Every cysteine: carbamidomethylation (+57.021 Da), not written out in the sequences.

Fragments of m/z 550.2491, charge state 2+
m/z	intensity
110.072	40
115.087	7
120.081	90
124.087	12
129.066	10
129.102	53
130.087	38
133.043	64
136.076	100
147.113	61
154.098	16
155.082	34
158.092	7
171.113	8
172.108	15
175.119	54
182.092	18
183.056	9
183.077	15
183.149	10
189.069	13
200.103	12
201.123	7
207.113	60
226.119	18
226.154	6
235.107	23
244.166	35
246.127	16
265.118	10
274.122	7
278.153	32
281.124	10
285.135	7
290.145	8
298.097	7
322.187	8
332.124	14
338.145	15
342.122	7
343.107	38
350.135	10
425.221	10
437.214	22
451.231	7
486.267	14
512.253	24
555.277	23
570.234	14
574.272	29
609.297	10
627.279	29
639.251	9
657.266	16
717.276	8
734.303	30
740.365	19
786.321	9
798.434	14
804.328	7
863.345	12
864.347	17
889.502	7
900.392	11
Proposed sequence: QACLDSFMK
Confidence in the match: secure, 99%
Other possibilities: nothing close
Modifications: only the fixed ones; Theoretical neutral mass: 1098.4838 Da; Precursor mass error: -0.1 ppm; Matched intensity: 44%; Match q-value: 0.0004; Observed mass: 1098.484 Da; Termini: one end was not made by the enzyme
Fragment matches:
immonium F 120.081
y1-H2O 129.102
y1-NH3 130.087
immonium C(cam) 133.043
y1 147.113
a2 172.108
b2-H2O 182.092
b2-NH3 183.077
b2 200.103
y2 278.153
DSF-H2O internal 332.124
b3-H2O 342.122
b3-NH3 343.107
DSF internal 350.135
y3 425.221
y4 512.253
b5-H2O 570.234
y5 627.279
b6-H2O 657.266
y6 740.365
b7-H2O 804.328
y7 900.392

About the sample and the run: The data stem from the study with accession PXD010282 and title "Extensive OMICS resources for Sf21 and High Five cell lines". Species in the dataset: Spodoptera frugiperda and Trichoplusia ni. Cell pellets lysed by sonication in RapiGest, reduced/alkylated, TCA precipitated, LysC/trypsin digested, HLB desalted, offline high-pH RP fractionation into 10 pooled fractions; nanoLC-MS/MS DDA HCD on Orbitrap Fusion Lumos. The sample: strain: Sf21; material: cells; extract: tryptic peptides, high pH reversed-phase prefractionated; method: MaxQuant Andromeda peak list, HCD FTMS. Protease used: trypsin. Charge deconvolution was applied to those fragments whose charge was readable.